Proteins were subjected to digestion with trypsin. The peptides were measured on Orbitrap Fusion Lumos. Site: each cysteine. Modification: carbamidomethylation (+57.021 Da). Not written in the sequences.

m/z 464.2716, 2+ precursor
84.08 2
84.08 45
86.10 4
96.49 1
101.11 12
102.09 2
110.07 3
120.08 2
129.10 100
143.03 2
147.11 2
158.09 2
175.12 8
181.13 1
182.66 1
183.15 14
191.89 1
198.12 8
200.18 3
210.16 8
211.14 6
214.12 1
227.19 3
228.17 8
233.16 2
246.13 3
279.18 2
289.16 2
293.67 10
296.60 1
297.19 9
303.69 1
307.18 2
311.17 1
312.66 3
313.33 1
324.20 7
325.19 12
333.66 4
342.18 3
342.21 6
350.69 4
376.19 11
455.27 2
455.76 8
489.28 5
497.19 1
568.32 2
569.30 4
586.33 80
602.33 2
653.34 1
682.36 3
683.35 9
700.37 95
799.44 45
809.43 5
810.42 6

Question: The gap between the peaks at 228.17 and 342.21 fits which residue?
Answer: Gap: 114.04 | Match: asparagine (N) | Residue mass: 114.04

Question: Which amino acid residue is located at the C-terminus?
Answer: It is arginine (R).

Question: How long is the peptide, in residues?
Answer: Number of residues: 8.

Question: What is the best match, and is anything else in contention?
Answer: KVNPISNR
Confidence in the match: high, 99%
Alternatives: n/a

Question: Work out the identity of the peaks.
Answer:
ion	m/z
y1	175.12
y2	289.16
y3	376.19
y4	489.28
y5	586.33
y5 2+	293.67
y6	700.37
y6 2+	350.69
y7	799.44
b2	228.17
b3	342.21
y1-NH3	158.09
y5-H2O	568.32
y5-NH3	569.30
y6-H2O	682.36
y6-NH3	683.35
y6-NH3 2+	342.18
b2-H2O	210.16
b2-NH3	211.14
b3-H2O	324.20
b3-NH3	325.19
a1	101.11
a2	200.18
precursor-H2O 2+	455.27
precursor-NH3 2+	455.76
internal-VN	214.12
internal-VNP	311.17
imm. K-NH3	84.08
imm. L/I	86.10

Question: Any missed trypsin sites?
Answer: The chain stayed uncut after K1, which makes 1.